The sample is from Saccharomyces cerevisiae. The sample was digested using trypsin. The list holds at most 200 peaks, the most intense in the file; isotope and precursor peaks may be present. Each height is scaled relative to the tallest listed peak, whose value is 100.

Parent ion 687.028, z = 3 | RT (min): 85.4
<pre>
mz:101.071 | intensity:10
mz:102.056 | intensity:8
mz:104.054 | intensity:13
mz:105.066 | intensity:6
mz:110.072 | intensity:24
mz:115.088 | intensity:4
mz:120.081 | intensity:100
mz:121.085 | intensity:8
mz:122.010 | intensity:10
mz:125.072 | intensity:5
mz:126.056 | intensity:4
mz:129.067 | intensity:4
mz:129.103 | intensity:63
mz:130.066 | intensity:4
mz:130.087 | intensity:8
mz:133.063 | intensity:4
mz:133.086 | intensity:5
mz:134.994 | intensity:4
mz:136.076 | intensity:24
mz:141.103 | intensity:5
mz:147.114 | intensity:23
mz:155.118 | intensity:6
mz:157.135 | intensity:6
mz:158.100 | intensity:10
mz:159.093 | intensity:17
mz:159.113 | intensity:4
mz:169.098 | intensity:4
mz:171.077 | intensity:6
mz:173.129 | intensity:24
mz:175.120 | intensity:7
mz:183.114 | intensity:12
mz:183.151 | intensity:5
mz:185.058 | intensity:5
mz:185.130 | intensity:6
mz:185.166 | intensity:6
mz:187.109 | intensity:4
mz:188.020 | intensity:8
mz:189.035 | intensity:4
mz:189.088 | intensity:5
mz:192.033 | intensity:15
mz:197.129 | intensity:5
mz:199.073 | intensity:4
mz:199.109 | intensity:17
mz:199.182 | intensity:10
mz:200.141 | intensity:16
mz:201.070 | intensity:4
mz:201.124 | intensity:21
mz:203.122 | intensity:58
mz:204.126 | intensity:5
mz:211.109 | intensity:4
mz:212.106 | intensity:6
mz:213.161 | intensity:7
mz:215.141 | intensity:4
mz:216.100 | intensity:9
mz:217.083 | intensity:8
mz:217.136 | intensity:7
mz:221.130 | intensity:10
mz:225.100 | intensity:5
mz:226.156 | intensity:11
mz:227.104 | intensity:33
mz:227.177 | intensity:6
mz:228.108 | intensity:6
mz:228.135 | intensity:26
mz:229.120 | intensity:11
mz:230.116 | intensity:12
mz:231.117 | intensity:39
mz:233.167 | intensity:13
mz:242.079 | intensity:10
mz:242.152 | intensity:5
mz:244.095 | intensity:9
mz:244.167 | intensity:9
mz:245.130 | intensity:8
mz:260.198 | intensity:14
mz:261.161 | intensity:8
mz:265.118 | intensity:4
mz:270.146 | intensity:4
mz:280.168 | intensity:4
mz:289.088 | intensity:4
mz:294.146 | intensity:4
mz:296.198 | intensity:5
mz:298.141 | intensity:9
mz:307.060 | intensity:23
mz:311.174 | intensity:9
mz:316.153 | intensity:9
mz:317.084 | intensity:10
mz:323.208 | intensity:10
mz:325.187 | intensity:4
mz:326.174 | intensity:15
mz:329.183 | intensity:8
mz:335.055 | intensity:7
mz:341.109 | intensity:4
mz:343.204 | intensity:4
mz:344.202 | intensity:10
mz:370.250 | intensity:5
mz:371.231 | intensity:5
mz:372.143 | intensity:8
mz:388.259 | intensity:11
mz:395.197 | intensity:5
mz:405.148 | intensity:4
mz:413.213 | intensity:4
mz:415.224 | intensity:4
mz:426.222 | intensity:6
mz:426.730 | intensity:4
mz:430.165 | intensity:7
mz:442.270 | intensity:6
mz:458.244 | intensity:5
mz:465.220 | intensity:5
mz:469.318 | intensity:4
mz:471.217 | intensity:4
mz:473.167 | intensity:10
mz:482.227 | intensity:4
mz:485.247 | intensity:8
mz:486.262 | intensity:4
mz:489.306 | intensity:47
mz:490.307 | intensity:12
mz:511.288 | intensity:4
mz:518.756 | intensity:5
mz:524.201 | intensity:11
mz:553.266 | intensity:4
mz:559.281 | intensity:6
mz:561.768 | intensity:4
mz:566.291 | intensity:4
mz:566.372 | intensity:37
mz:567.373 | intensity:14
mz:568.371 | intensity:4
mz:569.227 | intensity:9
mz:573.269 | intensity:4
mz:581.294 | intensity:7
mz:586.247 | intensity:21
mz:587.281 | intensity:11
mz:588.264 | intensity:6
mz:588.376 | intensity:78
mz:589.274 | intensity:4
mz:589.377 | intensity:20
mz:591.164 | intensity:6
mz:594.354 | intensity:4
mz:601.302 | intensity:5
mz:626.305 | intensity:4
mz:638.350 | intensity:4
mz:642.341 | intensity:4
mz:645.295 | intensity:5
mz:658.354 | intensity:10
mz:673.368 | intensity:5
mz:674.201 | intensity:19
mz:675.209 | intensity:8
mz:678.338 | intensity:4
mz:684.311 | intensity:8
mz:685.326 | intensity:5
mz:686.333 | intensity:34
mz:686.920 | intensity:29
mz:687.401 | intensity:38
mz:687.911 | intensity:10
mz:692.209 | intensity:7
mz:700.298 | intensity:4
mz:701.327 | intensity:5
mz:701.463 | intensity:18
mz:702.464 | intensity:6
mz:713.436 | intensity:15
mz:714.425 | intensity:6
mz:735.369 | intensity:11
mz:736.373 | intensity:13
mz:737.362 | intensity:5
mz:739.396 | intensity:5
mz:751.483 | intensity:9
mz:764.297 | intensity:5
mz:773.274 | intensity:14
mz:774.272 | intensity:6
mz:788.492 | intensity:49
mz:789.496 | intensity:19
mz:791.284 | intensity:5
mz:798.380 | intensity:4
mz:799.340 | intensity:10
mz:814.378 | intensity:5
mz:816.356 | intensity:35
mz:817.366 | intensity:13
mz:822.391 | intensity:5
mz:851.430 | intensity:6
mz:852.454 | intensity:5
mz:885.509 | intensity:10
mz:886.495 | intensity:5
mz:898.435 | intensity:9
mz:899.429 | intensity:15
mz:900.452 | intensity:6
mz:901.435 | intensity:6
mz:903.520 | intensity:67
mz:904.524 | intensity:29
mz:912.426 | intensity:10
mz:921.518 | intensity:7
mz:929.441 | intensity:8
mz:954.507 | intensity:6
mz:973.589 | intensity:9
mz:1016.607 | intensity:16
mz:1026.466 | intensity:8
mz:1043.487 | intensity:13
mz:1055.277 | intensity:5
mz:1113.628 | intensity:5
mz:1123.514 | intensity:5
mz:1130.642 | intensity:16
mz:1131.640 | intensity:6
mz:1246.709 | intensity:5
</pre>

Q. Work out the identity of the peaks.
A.
immonium Q	101.071
immonium E	102.056
immonium M	104.054
y1-H2O	129.103
y1-NH3	130.087
y1	147.114
a2	203.122
a2 isotope	204.126
b2	231.117
y2	260.198
internal-LDS-H2O	298.141
internal-VTQ-H2O	311.174
internal-LDS	316.153
internal-VTQ	329.183
b3	344.202
y3-H2O	370.250
y3-NH3	371.231
y3	388.259
internal-DSIV	415.224
internal-IVTQ	442.270
b4	458.244
internal-NEND	473.167
y4	489.306
y4 isotope	490.307
b5	587.281
y5	588.376
y5 isotope	589.377
b6-NH3	684.311
b6	701.327
y6	701.463
y6 isotope	702.464
y7	788.492
y7 isotope	789.496
b7-NH3	799.340
b7	816.356
b7 isotope	817.366
y8-H2O	885.509
y8-NH3	886.495
y8	903.520
y8 isotope	904.524
b8-NH3	912.426
b8	929.441
y9	1016.607
b9-NH3	1026.466
b9	1043.487
y10-NH3	1113.628
y10	1130.642
y10 isotope	1131.640

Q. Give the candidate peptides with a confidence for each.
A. MVLNENDLNLDSIVTQLK - 0.99

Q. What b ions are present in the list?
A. b2, b3, b4, b5, b6, b7, b8 and b9.